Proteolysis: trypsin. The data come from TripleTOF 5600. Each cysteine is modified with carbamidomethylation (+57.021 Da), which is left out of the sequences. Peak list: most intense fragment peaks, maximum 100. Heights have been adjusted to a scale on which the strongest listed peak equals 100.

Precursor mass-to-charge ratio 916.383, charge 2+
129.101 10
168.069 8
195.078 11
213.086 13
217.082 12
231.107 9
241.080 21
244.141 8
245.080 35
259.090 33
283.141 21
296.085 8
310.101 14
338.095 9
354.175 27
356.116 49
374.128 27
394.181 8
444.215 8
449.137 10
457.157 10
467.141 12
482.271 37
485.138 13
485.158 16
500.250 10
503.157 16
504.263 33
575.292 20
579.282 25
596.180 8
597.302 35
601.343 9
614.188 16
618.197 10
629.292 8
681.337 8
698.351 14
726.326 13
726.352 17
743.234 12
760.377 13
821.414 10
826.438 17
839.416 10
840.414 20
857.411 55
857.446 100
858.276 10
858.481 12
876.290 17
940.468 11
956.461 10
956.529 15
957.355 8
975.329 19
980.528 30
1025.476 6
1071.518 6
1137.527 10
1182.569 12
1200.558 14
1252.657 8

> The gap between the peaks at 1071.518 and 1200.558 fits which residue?
Between the peaks lies a gap of 129.040, matching glutamate (E), for which the residue mass is 129.043.

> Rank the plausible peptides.
EEDEEEDVPGQAKDEL - 99%

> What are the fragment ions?
504.263 -> y4, 575.292 -> y5 +A, 760.377 -> y7 +GQ, 857.411 -> y8 +P, 1071.518 -> y10 +DV, 1200.558 -> y11 +E, 259.090 -> b2 +EE, 503.157 -> b4 +DE, 975.329 -> b8, 839.416 -> y8-H2O, 840.414 -> y8-NH3, 1182.569 -> y11-H2O, 241.080 -> b2-H2O, 485.138 -> b4-H2O, 614.188 -> b5-H2O, 743.234 -> b6-H2O, 354.175 -> internal PGQA, 482.271 -> internal PGQAK

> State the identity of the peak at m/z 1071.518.
mz=1071.518; ion=y10; description=the last 10 residues (DVPGQAKDEL), charge 1+

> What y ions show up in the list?
y4, y5, y7, y8, y10 and y11.

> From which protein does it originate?
Calreticulin (CALR, P27797), residues 402 to 417.

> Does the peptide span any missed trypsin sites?
1, located after K13.